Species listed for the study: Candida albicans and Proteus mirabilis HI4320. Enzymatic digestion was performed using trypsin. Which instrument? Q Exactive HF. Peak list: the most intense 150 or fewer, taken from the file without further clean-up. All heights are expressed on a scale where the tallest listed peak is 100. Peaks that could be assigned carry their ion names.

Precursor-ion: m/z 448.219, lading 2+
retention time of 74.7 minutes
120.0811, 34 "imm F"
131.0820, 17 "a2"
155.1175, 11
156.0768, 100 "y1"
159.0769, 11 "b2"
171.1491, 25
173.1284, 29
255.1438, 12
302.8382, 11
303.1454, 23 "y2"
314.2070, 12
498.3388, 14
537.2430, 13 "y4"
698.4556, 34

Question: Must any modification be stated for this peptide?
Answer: None.

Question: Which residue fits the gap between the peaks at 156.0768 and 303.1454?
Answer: The two peaks differ by 147.0686; this matches phenylalanine (F), residue mass 147.0684.

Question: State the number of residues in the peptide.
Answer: Number of residues: 8.

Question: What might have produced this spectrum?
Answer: GTSIFSFH
Conf.: high

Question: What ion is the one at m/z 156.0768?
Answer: What appears at m/z 156.0768 is y1, namely the last residue (H), charge 1+.

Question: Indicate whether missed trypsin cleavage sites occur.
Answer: Missed sites: 0.